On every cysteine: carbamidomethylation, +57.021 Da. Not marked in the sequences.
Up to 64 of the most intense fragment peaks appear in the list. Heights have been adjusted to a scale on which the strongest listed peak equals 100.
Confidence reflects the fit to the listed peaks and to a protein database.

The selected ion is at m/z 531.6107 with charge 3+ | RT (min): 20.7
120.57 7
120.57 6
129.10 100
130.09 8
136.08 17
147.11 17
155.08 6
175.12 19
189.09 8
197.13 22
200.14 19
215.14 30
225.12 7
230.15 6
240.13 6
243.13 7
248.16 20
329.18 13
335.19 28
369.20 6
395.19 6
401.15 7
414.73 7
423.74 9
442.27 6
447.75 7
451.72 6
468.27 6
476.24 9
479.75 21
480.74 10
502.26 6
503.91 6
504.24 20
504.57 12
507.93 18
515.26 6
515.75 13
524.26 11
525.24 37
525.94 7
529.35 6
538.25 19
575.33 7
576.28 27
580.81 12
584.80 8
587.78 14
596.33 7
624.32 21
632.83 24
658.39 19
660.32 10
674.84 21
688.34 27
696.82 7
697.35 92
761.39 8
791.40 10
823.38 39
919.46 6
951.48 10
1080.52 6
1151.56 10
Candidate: AKEIAEKYN(-nh3)DTVTK (more likely than not)
Neutral mass: 1591.810 Da
Peaks accounted for: y1-H2O+ at 129.10; y12++ at 697.35; y7+ at 823.38; EI-CO internal at 215.14; y12-H2O++ at 688.34; y10++ at 576.28; y11++ at 632.83; y2+ at 248.16; b2+ at 200.14; y13+++ at 507.93; Y immonium at 136.08; y1+ at 147.11; b3+ at 329.18; y6+ at 660.32; y8+ at 951.48; y10+ at 1151.56; y8++ at 476.24; y13++ at 761.39; y1-NH3+ at 130.09; EI internal at 243.13; EI-H2O internal at 225.12; y2-H2O+ at 230.15; y9+ at 1080.52; b4+ at 442.27

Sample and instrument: The sample was taken from Caenorhabditis elegans. Conditions of this sample: treatment: BS3 cross-linking; dose: 0.5 mM BS3; extract: in-gel trypsin digest of cross-linked bands. The proteins had been digested by trypsin. These spectra were measured on Orbitrap Ascend.